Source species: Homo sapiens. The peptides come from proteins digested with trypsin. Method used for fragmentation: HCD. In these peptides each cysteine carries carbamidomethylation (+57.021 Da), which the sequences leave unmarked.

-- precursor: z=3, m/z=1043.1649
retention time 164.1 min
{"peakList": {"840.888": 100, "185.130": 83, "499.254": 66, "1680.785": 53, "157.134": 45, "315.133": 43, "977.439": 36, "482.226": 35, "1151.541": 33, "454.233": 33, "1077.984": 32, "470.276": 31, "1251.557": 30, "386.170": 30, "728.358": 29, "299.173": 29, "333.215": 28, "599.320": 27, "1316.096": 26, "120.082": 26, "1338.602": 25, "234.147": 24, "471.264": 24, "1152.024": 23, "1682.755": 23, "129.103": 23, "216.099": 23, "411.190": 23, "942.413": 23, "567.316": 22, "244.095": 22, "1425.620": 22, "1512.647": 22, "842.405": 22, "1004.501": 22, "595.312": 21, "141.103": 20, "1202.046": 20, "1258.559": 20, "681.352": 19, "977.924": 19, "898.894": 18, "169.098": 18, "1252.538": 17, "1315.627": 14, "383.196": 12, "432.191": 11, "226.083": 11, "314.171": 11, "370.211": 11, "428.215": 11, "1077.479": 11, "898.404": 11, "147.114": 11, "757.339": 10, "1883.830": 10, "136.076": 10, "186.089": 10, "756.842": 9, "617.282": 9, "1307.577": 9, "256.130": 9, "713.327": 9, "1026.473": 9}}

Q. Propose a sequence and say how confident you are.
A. LAQ[Deamidated]NALNTFSIASDPASSSSCYLEEHVSK
Confidence in the match: 0.98

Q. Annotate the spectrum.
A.
120.082,F immonium
129.103,y1-H2O
136.076,Y immonium
141.103,int PA-CO
147.114,y1
157.134,a2
169.098,int PA
185.130,b2
186.089,int NA
216.099,int NT
234.147,y2
244.095,int Q[Deamidated]N
256.130,int PAS
299.173,int NAL
314.171,b3
315.133,int AQ[Deamidated]N
333.215,y3
386.170,int AQ[Deamidated]NA
411.190,b4-NH3
428.215,b4
470.276,y4
482.226,b5-NH3
499.254,b5
595.312,b6-NH3
599.320,y5
617.282,y10-H2O^2
713.327,y12^2
728.358,y6
756.842,y13^2
757.339,y13^2 13C
840.888,y15^2
898.404,y16^2
977.439,y18^2
1004.501,y8
1077.479,y20^2
1251.557,y10
1258.559,y23^2
1315.627,b13-NH3
1338.602,y11
1425.620,y12
1512.647,y13
1680.785,y15

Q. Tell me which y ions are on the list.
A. y1, y2, y3, y4, y5, y6, y8, y10, y11, y12, y13, y15, y16, y18, y20 and y23.

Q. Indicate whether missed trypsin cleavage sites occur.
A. Zero.